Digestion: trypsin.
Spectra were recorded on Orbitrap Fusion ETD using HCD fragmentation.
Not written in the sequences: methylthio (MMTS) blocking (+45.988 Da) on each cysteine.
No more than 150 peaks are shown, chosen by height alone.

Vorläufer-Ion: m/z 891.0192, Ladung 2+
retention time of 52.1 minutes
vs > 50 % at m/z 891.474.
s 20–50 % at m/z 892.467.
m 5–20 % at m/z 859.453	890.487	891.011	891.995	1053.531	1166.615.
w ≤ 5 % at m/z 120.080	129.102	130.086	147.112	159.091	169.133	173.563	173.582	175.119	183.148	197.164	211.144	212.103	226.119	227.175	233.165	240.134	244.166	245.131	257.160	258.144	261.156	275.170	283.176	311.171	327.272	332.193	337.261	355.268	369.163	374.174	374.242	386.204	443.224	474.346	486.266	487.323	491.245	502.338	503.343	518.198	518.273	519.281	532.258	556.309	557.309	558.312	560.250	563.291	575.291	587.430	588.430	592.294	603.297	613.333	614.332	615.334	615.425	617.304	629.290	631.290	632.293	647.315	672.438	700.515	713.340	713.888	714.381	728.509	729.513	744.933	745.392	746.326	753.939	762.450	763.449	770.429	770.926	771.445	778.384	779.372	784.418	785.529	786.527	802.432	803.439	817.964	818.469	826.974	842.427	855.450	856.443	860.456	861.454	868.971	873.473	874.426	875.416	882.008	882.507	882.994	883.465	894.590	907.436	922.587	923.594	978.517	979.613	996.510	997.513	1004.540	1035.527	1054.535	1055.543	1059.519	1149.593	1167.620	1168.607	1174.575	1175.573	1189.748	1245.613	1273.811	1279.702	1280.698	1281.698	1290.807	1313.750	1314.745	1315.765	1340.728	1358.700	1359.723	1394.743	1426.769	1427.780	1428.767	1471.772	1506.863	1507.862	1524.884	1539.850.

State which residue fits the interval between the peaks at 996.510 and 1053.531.
gap=57.021; residue=glycine (G); residue mass=57.021

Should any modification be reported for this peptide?
Negative.

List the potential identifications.
KLLFILGHGPLTSEQK
Estimated confidence: 99%
Alternative assignments: -

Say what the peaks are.
y10 1053.531; y8 859.453; y11 1166.615; y1-H2O 129.102; y9 996.510; y12 1279.702; y10 13C 1054.535; y11 13C 1167.620; b8 922.587; y8 13C 860.456; precursor-NH3++ 882.507; b4 502.338; y7 802.432; y13 1426.769; int. LLF 374.242; b6 728.509; y2-NH3 258.144; b14 1506.863; b5 615.425; precursor-H2O++ 882.008; y12 13C 1280.698; y13 13C 1427.780; y4 491.245; y14++ 770.429; y15++ 826.974; a5 587.430; y1 147.112; y5 592.294; b8 13C 923.594; y9 13C 997.513; b14 13C 1507.862; y7 13C 803.439; b3 355.268; y2 275.170; b7 785.529; y14++ 13C 770.926; y2-H2O 257.160; y13++ 713.888; b15++ 817.964; y11-NH3++ 575.291; int. LL 227.175; b3-H2O 337.261; a4 474.346; b9 979.613; b14++ 753.939; y3-H2O 386.204; y10 13C2 1055.543; b6 13C 729.513; a8 894.590; y7-H2O 784.418; b11 1189.748; y12 13C2 1281.698; y10-H2O 1035.527; y8-NH3 842.427; y8 13C2 861.454; y14 1539.850; y11-NH3 1149.593; a5 13C 588.430; imm F 120.080; y1-NH3 130.086; b14-H2O++ 744.933; b12 1290.807; b15++ 13C 818.469; int. PL-CO 183.148; a3 327.272; b4 13C 503.343; int. PL 211.144; a6 700.515; b7 13C 786.527

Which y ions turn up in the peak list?
y1, y2, y4, y5, y7, y8, y9, y10, y11, y12, y13, y14 and y15.

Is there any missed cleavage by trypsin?
1: after K1.

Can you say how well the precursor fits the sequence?
The mass error is -0.5 ppm, as the calculated m/z is 891.0196.

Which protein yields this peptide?
Odorant-binding protein 1a (Obp1a, Q9D3H2), residues 120 to 135.